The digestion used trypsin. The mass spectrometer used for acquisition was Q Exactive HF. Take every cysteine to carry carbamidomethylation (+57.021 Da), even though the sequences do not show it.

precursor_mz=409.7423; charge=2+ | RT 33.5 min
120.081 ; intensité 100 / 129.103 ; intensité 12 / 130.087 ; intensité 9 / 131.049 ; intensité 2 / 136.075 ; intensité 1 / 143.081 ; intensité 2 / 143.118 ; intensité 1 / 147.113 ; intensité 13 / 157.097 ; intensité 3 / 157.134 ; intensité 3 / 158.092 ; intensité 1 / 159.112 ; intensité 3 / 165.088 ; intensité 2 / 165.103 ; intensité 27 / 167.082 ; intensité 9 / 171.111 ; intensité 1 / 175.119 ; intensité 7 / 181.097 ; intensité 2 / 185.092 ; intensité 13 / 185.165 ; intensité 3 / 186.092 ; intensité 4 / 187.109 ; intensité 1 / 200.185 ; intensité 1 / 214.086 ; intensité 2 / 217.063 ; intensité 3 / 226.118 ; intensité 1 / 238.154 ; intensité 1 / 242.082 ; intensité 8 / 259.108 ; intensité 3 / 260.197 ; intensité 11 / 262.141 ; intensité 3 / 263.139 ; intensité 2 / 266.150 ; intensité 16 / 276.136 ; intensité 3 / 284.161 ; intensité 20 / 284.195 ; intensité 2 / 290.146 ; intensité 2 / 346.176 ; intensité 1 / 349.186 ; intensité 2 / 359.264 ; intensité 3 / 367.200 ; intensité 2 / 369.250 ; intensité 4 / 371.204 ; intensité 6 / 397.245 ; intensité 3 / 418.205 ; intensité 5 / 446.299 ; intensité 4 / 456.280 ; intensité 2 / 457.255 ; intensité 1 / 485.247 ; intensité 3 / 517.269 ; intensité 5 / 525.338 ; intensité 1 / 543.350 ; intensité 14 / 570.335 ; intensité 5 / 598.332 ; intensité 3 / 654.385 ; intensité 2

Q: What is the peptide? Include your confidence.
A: FQPSVLK
Conf.: very high, 98%

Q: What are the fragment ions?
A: 120.081 imm. F, 129.103 y1-H2O, 130.087 y1-NH3, 147.113 y1, 157.097 internal-PS-CO, 159.112 internal-SV-CO, 167.082 internal-PS-H2O, 185.092 internal-PS, 187.109 internal-SV, 226.118 internal-QP, 259.108 b2-NH3, 260.197 y2, 266.150 internal-PSV-H2O, 276.136 b2, 284.161 internal-PSV, 359.264 y3, 397.245 internal-PSVL, 446.299 y4, 525.338 y5-H2O, 543.350 y5, 654.385 y6-NH3

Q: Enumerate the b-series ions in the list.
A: b2.

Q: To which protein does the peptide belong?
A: Large ribosomal subunit protein bL34 (rpmH, B4F0U4, Proteus mirabilis), residues 5 to 11.